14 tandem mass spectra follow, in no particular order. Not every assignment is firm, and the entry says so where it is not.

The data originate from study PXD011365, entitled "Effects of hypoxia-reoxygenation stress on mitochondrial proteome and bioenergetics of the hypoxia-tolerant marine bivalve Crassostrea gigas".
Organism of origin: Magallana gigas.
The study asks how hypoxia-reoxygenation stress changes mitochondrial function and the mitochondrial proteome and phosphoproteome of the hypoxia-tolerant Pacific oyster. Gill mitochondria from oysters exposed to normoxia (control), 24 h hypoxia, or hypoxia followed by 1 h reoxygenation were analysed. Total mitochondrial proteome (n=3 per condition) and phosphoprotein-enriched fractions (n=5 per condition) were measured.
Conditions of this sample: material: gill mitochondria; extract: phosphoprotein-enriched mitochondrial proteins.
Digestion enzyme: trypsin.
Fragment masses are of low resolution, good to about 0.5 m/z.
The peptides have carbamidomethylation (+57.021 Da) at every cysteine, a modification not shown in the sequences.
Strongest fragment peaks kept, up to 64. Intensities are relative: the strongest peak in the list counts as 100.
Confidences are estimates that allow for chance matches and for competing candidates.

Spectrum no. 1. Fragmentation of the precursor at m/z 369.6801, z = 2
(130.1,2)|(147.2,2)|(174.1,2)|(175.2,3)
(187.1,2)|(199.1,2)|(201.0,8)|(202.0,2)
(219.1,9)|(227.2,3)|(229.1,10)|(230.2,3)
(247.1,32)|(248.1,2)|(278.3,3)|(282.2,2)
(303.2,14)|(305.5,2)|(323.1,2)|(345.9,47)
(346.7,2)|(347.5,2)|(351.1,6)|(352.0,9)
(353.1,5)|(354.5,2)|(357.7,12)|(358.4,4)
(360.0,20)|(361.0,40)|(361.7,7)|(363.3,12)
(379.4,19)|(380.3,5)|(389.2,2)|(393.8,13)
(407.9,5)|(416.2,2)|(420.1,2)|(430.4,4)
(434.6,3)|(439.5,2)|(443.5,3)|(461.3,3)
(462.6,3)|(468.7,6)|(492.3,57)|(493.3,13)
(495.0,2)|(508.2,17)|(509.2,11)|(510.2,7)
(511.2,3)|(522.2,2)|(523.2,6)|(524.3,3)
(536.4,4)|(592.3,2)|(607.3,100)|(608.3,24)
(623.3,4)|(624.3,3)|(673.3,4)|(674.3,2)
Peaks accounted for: 361.0 parent-H2O++, 360.0 y4, 379.4 b3, 303.2 y3, 351.1 a3, 523.2 y5, 380.3 b3 isotope, 524.3 y5 isotope, 175.2 y1, 199.1 b2-NH3, 592.3 y6-H2O
Ranking:
1. QSYGAGR - 0.65
Measured neutral mass: 737.346 Da

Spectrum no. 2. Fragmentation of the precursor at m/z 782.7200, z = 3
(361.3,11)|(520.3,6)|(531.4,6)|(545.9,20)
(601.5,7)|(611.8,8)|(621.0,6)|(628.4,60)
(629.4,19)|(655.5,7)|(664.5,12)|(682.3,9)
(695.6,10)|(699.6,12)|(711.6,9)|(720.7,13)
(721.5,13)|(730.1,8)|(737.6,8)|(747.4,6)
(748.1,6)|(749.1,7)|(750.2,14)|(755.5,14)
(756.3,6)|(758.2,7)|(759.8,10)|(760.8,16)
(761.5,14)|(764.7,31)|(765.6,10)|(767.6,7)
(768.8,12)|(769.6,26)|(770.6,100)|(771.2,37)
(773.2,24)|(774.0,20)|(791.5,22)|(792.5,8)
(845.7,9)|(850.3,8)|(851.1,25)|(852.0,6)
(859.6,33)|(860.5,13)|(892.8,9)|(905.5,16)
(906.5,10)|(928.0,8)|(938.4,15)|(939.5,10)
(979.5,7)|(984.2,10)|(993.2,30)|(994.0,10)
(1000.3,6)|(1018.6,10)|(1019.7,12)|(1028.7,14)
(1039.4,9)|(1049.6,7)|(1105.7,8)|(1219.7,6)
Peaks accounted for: 770.6 y15++, 628.4 y6, 859.6 b16++, 993.2 b19++, 791.5 y7, 629.4 y6 isotope, 905.5 b8, 938.4 y8, 1028.7 b20++, 761.5 y15-H2O++, 720.7 y14++, 1019.7 b20-H2O++, 664.5 y13++, 361.3 y3, 695.6 b14-H2O++, 1018.6 b9, 984.2 b19-H2O++, 939.5 y8 isotope, 906.5 b8 isotope, 1039.4 y9, 792.5 y7 isotope, 1105.7 b10, 655.5 y13-H2O++, 601.5 b12-H2O++, 531.4 y5, 520.3 b4, 1219.7 b12, 621.0 y12++
Ranking:
1. KDLYANTVLSGGSTM[Oxidation]YPGIADR at M+1 - 0.90
Cleavages seen: 13 of 21
Measured neutral mass: 2345.138 Da (M+1 peak)
Stretches of unproven order: K1-Y4, A5-T7, G18-I19, D21-R22

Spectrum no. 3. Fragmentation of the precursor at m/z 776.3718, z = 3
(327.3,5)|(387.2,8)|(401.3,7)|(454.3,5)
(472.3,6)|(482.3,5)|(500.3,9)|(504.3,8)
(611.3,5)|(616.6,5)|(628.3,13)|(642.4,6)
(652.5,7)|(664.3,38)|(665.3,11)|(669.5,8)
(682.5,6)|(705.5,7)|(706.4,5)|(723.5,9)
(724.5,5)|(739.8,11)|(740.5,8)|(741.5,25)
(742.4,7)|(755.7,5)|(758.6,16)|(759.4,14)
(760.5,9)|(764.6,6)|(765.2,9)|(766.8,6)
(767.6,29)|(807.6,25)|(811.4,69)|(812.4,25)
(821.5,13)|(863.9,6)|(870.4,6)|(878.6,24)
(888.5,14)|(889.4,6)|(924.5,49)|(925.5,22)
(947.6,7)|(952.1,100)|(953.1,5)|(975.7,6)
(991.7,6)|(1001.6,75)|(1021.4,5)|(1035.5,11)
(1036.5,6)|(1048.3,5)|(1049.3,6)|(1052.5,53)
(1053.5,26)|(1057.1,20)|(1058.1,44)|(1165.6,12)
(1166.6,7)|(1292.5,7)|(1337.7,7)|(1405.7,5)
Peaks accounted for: none made
Ranking: unknown
Measured neutral mass: 2326.094 Da

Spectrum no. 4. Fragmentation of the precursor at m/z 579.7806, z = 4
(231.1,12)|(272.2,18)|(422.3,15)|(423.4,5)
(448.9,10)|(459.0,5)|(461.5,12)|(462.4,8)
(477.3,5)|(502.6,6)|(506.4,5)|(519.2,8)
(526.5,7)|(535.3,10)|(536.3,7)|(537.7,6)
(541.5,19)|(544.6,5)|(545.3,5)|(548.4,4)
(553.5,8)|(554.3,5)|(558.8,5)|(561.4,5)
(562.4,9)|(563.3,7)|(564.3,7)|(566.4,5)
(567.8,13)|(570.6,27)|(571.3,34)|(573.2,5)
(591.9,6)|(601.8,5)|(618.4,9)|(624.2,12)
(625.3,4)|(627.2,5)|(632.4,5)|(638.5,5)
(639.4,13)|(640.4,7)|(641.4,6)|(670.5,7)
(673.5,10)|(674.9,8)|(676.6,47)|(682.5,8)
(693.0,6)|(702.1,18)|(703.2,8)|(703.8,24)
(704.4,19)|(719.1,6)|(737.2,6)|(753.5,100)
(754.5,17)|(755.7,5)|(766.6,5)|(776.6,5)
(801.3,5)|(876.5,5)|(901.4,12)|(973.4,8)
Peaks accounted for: 541.5 y10++, 702.1 y13++, 272.2 y2, 567.8 b11++, 901.4 b18++, 673.5 y12++, 535.3 y15+++, 618.4 b12++, 591.9 y11++, 627.2 b6
Ranking:
1. SGMGYMSTVGYTGIEPGIKDPR - 0.90
Cleavages seen: 8 of 21
Measured neutral mass: 2315.093 Da
Stretches of unproven order: S1-M6, T8-V9, G13-I18, K19-D20, P21-R22

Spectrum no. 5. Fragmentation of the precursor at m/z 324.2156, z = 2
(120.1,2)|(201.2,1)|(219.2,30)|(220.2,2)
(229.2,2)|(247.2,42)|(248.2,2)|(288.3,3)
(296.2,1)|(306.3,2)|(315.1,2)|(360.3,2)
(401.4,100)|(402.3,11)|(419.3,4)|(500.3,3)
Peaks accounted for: none made
Ranking: unknown
Measured neutral mass: 646.417 Da

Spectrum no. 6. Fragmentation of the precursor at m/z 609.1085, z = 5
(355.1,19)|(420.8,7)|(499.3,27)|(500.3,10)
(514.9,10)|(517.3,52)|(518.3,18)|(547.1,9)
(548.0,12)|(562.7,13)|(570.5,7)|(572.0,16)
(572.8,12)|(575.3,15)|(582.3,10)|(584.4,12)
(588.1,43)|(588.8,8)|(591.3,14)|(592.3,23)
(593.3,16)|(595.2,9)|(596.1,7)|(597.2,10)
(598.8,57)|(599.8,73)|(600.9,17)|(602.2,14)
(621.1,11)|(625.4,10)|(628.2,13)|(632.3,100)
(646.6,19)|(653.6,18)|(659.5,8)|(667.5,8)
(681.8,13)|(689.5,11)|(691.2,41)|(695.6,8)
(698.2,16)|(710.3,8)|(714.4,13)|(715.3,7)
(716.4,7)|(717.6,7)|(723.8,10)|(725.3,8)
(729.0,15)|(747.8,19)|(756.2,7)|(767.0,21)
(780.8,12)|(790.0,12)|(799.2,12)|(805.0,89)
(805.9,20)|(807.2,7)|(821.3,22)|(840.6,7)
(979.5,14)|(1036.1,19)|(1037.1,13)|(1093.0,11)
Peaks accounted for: none made
Ranking: no confident match
Measured neutral mass: 3040.506 Da

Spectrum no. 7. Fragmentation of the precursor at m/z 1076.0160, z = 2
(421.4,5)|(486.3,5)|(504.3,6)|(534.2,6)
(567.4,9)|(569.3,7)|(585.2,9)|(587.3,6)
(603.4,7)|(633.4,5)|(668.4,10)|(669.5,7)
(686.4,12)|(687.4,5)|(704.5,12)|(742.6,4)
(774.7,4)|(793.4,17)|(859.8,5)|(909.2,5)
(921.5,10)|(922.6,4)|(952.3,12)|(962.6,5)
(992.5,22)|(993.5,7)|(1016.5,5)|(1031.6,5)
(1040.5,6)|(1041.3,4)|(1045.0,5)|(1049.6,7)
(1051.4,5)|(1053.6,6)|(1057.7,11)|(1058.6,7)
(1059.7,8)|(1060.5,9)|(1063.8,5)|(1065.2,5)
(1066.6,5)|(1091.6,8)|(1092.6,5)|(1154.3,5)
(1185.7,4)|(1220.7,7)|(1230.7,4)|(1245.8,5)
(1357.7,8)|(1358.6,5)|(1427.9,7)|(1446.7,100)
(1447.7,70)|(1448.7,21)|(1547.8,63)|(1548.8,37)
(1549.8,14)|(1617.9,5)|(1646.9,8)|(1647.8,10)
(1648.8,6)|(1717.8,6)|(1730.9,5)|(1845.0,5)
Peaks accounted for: none made
Ranking: unidentified
Measured neutral mass: 2150.017 Da

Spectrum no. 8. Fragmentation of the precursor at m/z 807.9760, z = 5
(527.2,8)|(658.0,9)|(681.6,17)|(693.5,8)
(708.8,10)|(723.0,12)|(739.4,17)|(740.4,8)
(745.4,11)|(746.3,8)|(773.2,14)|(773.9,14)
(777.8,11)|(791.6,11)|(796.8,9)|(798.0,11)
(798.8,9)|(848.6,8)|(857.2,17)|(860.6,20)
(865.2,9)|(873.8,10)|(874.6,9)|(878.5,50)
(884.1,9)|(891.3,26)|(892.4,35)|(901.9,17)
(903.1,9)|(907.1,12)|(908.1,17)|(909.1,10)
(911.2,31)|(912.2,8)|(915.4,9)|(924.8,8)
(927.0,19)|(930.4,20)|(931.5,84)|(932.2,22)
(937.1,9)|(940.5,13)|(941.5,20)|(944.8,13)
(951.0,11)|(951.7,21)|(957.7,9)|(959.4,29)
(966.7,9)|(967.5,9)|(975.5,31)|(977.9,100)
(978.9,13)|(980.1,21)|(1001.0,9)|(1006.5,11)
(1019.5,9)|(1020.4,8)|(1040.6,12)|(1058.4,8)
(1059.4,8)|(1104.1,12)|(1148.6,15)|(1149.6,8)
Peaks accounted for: none made
Ranking: unidentified
Measured neutral mass: 4034.844 Da

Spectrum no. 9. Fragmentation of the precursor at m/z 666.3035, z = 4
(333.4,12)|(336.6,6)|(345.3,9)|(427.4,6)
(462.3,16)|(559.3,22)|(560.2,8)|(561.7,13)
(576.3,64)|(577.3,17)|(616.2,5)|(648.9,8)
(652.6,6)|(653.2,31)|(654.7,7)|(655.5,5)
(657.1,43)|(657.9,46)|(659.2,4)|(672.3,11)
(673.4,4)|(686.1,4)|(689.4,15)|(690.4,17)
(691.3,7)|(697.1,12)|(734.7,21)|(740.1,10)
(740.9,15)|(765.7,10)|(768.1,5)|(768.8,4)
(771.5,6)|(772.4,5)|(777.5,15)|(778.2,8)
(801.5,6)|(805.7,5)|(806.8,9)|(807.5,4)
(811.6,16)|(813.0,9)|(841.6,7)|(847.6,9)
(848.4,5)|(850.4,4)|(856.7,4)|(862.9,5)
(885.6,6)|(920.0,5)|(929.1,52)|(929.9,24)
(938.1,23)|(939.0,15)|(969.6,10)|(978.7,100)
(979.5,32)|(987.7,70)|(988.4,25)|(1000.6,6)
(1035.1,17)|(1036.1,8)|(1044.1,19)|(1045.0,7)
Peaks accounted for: none made
Ranking: no confident match
Measured neutral mass: 2661.185 Da

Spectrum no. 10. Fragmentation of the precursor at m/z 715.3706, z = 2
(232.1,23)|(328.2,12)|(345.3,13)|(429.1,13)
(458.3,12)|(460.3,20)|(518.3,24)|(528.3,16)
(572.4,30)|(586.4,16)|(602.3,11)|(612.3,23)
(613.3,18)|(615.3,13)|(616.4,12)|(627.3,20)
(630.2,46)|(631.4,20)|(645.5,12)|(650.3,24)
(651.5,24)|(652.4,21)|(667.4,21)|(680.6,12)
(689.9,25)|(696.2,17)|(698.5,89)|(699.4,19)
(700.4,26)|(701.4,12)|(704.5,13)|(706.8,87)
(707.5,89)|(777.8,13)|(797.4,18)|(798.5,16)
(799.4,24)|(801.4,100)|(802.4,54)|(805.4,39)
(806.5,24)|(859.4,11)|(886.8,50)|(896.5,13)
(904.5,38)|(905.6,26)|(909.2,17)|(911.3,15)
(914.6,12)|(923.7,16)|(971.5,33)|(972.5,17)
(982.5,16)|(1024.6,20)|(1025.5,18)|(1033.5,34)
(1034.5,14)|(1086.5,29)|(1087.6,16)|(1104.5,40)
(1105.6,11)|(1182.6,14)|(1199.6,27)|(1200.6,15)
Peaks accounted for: 801.4 y7, 706.8 parent-H2O++, 802.4 y7 isotope, 971.5 y9, 572.4 y5, 700.4 y6, 612.3 b7-NH3, 232.1 y2, 345.3 y3 or b4, 458.3 y4, 701.4 y6 isotope, 328.2 y3-NH3, 914.6 y8
Ranking:
1. ASDANGITQNLLGR - 0.95
Cleavages seen: 7 of 13
Measured neutral mass: 1428.727 Da
Stretches of unproven order: A1-N5, G13-R14

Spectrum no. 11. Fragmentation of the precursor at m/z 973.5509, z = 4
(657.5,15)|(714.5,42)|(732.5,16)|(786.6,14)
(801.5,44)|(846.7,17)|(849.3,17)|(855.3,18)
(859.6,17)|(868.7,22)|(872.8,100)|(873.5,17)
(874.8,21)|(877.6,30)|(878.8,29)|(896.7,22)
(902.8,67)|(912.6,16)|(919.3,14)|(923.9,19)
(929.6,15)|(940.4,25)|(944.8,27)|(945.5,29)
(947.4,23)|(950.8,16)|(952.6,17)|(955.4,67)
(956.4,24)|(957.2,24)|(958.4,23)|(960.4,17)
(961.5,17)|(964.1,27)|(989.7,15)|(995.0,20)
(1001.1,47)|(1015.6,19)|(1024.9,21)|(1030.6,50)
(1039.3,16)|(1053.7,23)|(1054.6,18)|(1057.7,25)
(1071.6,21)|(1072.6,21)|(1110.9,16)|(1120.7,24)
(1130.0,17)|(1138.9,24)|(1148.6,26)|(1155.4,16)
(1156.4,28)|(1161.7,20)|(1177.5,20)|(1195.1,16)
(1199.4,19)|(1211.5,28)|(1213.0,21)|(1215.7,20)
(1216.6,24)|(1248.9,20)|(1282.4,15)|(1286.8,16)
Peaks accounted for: none made
Ranking: unidentified
Measured neutral mass: 3890.174 Da

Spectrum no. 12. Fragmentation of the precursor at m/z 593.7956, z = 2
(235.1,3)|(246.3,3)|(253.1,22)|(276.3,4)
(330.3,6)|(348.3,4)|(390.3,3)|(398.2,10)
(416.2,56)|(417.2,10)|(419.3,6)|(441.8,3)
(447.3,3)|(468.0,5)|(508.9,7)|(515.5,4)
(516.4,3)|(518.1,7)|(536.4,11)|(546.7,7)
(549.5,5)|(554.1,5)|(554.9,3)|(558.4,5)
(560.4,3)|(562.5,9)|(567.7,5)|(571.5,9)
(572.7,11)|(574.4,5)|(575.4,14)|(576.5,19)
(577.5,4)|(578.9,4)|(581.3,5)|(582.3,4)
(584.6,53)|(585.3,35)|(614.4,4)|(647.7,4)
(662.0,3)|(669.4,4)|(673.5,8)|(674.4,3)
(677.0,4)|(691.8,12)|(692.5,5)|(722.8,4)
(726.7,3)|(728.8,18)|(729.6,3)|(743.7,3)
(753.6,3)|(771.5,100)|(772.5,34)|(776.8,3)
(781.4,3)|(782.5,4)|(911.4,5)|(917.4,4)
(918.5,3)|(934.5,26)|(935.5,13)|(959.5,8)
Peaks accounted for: none made
Ranking: unidentified
Measured neutral mass: 1185.577 Da

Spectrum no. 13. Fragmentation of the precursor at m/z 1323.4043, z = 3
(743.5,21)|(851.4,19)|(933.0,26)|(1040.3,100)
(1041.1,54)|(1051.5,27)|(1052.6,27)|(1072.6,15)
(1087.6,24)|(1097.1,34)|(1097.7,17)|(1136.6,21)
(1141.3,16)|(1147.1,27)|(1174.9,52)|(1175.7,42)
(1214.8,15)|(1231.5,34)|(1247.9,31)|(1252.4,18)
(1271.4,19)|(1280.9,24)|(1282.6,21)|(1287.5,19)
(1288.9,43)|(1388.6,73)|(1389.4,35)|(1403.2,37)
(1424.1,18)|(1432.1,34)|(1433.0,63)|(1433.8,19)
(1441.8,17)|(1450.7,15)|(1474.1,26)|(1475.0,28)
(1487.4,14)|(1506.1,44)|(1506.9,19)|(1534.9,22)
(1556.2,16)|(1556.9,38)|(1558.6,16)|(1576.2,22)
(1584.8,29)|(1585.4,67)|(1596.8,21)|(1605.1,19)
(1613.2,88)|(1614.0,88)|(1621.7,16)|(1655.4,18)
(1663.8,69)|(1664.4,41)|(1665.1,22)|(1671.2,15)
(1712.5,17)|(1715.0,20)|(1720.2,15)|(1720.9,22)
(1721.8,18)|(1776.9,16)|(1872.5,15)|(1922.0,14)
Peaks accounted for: none made
Ranking: not identified
Measured neutral mass: 3967.191 Da

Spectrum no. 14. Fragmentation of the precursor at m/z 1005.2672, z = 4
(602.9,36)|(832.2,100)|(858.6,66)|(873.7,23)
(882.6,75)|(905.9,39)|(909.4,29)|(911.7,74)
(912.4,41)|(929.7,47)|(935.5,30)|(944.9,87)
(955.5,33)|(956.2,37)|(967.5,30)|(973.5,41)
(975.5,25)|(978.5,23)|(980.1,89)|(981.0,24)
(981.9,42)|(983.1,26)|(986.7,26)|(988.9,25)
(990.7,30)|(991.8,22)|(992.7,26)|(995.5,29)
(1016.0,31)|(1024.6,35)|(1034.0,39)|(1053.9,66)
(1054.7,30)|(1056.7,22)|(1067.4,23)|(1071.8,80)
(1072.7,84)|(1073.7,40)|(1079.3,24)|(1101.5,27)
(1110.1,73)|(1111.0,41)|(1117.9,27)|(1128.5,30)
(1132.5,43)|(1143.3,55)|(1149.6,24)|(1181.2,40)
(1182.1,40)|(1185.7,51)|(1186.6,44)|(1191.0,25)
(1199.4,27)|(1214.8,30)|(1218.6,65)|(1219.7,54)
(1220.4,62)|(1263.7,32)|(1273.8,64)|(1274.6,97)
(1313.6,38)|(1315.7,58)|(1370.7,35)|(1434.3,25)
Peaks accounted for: none made
Ranking: no peptide assigned
Measured neutral mass: 4017.040 Da